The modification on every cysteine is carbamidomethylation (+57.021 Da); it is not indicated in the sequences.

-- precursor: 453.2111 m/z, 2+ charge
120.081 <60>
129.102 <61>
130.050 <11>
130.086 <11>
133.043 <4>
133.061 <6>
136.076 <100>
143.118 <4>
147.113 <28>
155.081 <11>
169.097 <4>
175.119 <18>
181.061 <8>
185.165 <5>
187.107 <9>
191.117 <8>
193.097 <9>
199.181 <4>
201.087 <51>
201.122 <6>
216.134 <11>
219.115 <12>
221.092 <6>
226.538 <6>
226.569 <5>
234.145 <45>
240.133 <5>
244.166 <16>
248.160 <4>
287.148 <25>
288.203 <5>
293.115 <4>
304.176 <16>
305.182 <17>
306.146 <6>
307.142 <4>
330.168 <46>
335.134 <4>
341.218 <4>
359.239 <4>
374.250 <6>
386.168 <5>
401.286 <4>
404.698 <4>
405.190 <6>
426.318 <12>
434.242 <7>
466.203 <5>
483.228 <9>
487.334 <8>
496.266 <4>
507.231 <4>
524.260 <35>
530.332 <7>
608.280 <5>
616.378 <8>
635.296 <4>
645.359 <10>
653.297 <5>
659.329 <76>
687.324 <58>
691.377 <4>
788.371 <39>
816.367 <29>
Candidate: FRYGYEA, probability 80%
Neutral mass: 904.408 Da
Peak identities: 304.176 -> b2, 524.260 -> b4, 687.324 -> b5, 816.367 -> b6, 201.087 -> y2-18, 287.148 -> b2-17, 507.231 -> b4-17, 496.266 -> a4, 659.329 -> a5, 788.371 -> a6, 120.081 -> immonium F, 136.076 -> immonium Y

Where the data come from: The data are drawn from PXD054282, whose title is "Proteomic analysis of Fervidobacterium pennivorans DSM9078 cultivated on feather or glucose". In terms of species, the sample is from Fervidobacterium pennivorans DSM 9078. The peptides come from proteins digested with trypsin. Mass spectrometer: Orbitrap Exploris 480.